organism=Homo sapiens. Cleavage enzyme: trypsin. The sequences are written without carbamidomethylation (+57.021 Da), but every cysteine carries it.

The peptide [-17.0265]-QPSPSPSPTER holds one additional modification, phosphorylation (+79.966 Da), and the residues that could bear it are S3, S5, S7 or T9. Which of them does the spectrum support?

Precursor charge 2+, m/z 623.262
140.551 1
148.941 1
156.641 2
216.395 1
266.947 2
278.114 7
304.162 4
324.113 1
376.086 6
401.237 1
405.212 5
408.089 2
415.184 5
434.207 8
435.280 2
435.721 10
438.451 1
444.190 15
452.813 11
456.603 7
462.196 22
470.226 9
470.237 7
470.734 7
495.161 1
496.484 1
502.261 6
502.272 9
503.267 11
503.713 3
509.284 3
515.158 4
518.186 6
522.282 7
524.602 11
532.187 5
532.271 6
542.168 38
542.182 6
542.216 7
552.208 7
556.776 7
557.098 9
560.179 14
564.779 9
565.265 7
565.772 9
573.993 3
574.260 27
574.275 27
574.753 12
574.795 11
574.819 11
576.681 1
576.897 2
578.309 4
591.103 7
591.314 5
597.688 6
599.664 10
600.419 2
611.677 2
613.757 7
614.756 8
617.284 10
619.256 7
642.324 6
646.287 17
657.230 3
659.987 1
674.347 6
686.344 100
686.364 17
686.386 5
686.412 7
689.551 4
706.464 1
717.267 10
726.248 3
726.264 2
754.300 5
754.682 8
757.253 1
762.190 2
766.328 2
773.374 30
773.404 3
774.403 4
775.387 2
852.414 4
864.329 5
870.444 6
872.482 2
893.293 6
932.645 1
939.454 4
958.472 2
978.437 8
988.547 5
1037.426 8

[-17.0265]-QPS[+79.9663]PSPSPTER, modified at S3. S3 fits b3 at 376.086, y8++ at 435.721 and y7 at 773.374; the alternative, S5, fails to. S3, not S7, is consistent with b5 at 560.179, y6 at 686.344 and y7 at 773.374. The modification must be on S3, not on T9, to fit b5 at 560.179, y6 at 686.344 and y7 at 773.374.

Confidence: 99%
Fragment assignments:
278.114	b3-H3PO4
304.162	y2
376.086	b3
405.212	y3
415.184	SPTE internal
435.721	y8++
462.196	b5-H3PO4
470.226	y9-H3PO4++
502.261	y4
542.168	b5-H2O
560.179	b5
574.275	prec-H3PO4++
614.756	prec-NH3++
646.287	b7-H3PO4
657.230	b6
686.344	y6
726.248	b7-H2O
773.374	y7
852.414	y8-H2O
870.444	y8
939.454	y9-H3PO4
1037.426	y9